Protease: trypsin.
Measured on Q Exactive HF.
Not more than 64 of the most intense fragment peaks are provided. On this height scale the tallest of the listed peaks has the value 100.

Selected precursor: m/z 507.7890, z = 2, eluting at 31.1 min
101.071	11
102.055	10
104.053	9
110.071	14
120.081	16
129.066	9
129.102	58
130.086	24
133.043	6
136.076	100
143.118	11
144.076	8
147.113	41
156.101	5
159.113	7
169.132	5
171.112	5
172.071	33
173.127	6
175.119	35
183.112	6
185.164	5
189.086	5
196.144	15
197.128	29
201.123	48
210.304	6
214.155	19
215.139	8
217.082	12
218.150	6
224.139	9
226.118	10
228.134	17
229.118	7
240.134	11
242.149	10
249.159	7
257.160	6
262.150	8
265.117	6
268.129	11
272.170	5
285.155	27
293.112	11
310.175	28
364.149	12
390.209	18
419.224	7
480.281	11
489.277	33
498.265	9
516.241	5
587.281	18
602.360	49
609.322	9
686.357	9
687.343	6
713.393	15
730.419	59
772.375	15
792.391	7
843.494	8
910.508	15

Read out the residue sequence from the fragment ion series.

Precursor: m/z 507.7890; charge: 2+; neutral mass: 1013.563 Da.

Starting from water plus a proton (19.018), the y series reads from the C-terminus:
y1 175.119: +156.101 = R
y2 262.150: +87.031 = S
y3 390.209: +128.059 = Q
y4 489.277: +99.068 = V
y5 602.360: +113.083 = L/I
y6 730.419: +128.059 = Q
From the final y ion to the full peptide (MH+): 284.15 = a gap that may be Q + R (this step gives no order)

b fragments, read from the N-terminus, starting with one proton (1.007):
b2 172.071: +171.064 = a gap that may be G + N (this step gives no order)
b3 285.155: +113.084 = L/I

Reading, N- to C-terminus: {171.064}LQLVQSR (unresolved stretches are given as masses). I and L are not distinguished.

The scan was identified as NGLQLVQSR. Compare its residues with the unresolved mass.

171.064 = NG (calculated 171.064)
Whole peptide: calculated 1013.562 Da, measured 1013.563.

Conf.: 99%
Explained peaks: 101.071 -> imm Q, 144.076 -> a2, 172.071 -> b2, 175.119 -> y1, 257.160 -> a3, 262.150 -> y2, 268.129 -> b3-NH3, 285.155 -> b3, 390.209 -> y3, 489.277 -> y4, 602.360 -> y5, 713.393 -> y6-NH3, 730.419 -> y6